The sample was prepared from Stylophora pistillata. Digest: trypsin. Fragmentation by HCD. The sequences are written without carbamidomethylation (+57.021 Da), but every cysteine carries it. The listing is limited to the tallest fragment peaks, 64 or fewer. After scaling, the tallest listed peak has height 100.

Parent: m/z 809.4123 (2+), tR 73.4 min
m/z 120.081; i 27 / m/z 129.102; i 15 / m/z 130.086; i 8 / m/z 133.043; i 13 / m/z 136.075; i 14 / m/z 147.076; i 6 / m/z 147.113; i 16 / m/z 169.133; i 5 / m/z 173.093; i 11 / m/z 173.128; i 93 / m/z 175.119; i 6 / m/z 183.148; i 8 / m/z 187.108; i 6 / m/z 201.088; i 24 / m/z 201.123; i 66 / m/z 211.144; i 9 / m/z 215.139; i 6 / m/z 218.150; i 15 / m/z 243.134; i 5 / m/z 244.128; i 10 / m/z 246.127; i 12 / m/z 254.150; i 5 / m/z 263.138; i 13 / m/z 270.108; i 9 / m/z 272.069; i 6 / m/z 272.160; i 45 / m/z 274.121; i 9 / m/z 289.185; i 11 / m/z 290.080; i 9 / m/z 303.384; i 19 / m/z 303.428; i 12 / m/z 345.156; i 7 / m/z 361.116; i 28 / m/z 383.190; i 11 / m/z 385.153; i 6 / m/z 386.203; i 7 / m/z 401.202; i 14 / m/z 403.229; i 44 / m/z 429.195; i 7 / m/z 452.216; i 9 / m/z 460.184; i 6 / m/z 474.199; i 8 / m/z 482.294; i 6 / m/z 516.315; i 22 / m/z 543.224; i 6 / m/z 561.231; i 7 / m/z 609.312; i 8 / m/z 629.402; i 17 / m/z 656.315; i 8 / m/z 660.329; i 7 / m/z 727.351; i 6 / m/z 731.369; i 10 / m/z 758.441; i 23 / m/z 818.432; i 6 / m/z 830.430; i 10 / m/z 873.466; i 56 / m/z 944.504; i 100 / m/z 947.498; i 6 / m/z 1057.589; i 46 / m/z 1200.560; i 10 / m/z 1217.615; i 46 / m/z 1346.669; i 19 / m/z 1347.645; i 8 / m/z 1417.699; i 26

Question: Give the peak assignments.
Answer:
147.113	y1 +K
218.150	y2 +A
289.185	y3 +A
403.229	y4 +N
516.315	y5 +I
629.402	y6 +L
758.441	y7 +E
873.466	y8 +D
944.504	y9 +A
1057.589	y10 +L
1217.615	y11 +C
609.312	y11^2
1346.669	y12 +E
1417.699	y13 +A
201.123	b2 +SI
272.160	b3 +A
401.202	b4 +E
561.231	b5 +C
129.102	y1-H2O
130.086	y1-NH3
386.203	y4-NH3
254.150	b3-H2O
383.190	b4-H2O
543.224	b5-H2O
727.351	b7-H2O
173.128	a2
173.093	internal-AE-CO
201.088	internal-AE
215.139	internal-EL-CO
243.134	internal-EL
246.127	internal-CL-CO
272.069	internal-EC-H2O
274.121	internal-CL
290.080	internal-EC
345.156	internal-CLA
361.116	internal-AEC
429.195	internal-LADE
460.184	internal-CLAD
474.199	internal-IAEC
133.043	imm. C(cam)

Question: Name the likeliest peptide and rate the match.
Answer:
* SIAECLADELINAAK - 0.99

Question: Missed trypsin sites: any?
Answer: None were missed.

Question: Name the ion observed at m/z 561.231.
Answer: m/z 561.231, ion b5, the first 5 residues (SIAEC), charge 1+.

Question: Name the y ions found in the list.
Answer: y1, y2, y3, y4, y5, y6, y7, y8, y9, y10, y11, y12 and y13.

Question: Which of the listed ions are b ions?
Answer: b2, b3, b4 and b5.